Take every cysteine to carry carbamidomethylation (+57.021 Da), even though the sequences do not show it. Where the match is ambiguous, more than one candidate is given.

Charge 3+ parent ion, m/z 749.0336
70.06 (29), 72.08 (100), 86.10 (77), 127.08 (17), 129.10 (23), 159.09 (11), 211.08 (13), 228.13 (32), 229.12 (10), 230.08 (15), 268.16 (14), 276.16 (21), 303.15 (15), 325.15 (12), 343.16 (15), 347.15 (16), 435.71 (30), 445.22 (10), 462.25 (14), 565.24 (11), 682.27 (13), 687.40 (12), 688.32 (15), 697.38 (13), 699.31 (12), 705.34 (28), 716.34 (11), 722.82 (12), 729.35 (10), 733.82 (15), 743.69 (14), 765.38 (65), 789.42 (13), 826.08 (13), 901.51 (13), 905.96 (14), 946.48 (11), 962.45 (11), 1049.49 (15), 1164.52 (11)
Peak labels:
ion	m/z
P immonium	70.06
V immonium	72.08
L/I immonium	86.10
W immonium	159.09
b2	228.13
int(ND)	230.08
int(PGL)	268.16
y2	276.16
b3-H2O	325.15
b3	343.16
b8++	435.71
y3-NH3	445.22
y3	462.25
y5-NH3	688.32
b6-NH3	699.31
y5	705.34
b6	716.34
y13++	765.38
First choice: LNDAMK(carb)PGLVNTDQGWWTR - 40%

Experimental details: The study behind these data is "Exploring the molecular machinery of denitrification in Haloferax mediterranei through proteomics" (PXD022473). The analysed material came from Haloferax mediterranei ATCC 33500. The sample: strain: R-4 (ATCC 33500); material: membrane fraction (detergent micelles); genotype: wild type; treatment: anaerobic with 50 mM nitrate (denitrifying); time: 6 days anaerobic incubation; medium: 20% salt water with 0.5% yeast extract; extract: Triton X-100 solubilised membrane proteins; method: reversed-phase peptide LC, positive ESI QTOF, Auto MS/MS. Proteins were subjected to digestion with trypsin. Fragmentation technique: CID.